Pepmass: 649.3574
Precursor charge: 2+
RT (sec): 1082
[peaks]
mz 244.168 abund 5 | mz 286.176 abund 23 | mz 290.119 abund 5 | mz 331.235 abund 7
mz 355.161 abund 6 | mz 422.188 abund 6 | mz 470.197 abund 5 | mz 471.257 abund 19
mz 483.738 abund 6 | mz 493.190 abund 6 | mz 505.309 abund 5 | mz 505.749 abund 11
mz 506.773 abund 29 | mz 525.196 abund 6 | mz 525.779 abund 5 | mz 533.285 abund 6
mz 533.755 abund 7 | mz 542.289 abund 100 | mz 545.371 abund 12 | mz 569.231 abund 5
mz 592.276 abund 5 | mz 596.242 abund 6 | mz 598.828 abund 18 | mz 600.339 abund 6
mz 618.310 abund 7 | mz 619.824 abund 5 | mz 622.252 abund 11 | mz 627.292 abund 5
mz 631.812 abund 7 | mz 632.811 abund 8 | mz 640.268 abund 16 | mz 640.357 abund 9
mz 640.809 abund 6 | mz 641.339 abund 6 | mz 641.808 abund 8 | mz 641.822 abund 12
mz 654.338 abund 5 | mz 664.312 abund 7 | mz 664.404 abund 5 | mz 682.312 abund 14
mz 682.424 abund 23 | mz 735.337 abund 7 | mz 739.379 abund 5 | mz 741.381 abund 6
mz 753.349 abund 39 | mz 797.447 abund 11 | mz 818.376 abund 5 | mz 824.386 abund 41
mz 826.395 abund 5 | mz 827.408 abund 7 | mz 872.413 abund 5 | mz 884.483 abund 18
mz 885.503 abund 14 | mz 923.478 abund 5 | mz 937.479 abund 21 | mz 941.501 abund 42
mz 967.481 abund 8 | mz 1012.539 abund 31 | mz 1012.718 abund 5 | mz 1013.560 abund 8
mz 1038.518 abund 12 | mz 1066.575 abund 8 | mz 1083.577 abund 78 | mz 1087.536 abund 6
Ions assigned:
ion	m/z
y(3)	331.235
y(5)	545.371
y(6)	682.424
y(7)	797.447
y(8)	884.483
y(9)	941.501
y(9)++	471.257
y(10)	1012.539
y(10)++	506.773
y(11)	1083.577
y(11)++	542.289
y(12)++	598.828
b(3)	286.176
b(8)	753.349
b(10)	967.481
b(11)	1038.518
y(6)-H2O	664.404
y(11)-H2O++	533.285
b(8)-H2O	735.337
precursor-H2O++	640.357
ID: TIAAGSDHTIAIK - 0.99
Modifications: none
Calculated mass: 1296.7038 Da
Precursor error: -2.7 ppm
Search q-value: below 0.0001
Residues the ladder does not order: T9-I10, I12-K13

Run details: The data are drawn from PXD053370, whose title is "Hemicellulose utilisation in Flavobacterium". The sample derives from Flavobacterium sp. F52. Sample conditions: strain: DSM2064 (UW101); material: whole cells; medium: minimal A medium with glucose. Proteolysis was carried out with trypsin. For these measurements the instrument was Orbitrap Fusion.